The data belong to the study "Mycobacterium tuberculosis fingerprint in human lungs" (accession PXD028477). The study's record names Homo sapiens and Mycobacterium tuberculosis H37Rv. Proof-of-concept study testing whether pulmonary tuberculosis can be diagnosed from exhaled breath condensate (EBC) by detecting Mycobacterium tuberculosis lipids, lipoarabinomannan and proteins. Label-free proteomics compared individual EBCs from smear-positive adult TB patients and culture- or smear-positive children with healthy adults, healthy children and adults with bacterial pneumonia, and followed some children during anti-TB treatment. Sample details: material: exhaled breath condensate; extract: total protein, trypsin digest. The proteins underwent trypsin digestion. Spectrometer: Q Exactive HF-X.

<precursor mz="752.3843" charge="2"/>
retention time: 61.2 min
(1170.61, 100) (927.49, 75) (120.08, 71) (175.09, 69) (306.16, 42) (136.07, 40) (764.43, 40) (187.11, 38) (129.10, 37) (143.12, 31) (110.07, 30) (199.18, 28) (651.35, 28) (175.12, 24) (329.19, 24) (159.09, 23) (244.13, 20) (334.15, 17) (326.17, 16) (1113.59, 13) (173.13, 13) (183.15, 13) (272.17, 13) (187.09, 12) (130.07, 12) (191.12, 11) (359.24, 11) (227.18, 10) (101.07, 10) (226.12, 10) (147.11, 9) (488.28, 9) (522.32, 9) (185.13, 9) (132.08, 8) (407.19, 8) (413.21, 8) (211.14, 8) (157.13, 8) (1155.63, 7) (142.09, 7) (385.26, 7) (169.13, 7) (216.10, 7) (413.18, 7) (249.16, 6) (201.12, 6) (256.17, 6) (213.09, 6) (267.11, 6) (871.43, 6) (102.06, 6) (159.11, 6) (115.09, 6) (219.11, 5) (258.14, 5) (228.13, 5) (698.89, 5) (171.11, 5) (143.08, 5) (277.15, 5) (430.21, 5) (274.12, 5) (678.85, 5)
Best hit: FWGK[Carboxymethyl]YLYEIAR
Est. probability: 75%
Close rivals: something unlisted (prob. 25%)
Fragment matches:
175.12,y1
359.24,y3
488.28,y4
651.35,y5
764.43,y6
927.49,y7
1113.59,y8
1170.61,y9
678.85,y10++
334.15,b2
306.16,a2
157.13,int(IA-CO)
185.13,int(IA)
244.13,int(GK[Carboxymethyl])
249.16,int(YL-CO)
277.15,int(YL)
407.19,int(GK[Carboxymethyl]Y)
430.21,int(WGK[Carboxymethyl])
102.06,imm(E)
120.08,imm(F)
136.07,imm(Y)
159.09,imm(W)